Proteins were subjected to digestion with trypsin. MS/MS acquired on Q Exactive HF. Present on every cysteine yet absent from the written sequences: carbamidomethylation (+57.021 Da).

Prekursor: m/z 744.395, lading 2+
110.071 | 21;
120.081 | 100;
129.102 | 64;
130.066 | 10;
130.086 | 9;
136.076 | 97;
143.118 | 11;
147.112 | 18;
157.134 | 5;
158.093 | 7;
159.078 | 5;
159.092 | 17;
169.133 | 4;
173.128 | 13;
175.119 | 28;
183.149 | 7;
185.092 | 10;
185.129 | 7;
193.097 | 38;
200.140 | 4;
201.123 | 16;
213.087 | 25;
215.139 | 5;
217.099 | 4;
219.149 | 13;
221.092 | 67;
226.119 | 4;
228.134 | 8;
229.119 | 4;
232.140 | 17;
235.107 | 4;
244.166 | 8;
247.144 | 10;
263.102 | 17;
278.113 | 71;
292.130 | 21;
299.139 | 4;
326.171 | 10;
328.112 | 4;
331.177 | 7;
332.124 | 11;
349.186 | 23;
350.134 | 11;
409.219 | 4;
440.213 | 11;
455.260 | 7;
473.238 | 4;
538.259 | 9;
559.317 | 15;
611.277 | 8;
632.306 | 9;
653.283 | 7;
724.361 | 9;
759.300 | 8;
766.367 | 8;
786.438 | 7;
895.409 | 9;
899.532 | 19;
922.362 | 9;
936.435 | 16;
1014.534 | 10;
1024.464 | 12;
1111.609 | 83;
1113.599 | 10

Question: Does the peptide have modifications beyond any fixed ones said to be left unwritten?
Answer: Nope.

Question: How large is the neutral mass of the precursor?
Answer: Applying (m/z − 1.00728) × 2 yields 1486.775 Da.

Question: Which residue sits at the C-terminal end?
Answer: R = arginine.

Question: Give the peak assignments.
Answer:
136.08	Y immonium
158.09	y1-17
175.12	y1
193.10	a2
221.09	b2
278.11	b3
326.17	internal PDL
440.21	internal PDLN
559.32	y5
786.44	y7
899.53	y8
1111.61	y10
1113.60	b11

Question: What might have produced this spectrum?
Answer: GYGVPDLNIAIAER [0.99]

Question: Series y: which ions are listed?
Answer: y1, y5, y7, y8 and y10.

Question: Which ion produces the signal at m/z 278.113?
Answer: The peak at m/z 278.113 is assigned to b3, which represents the first 3 residues (GYG), charge 1+.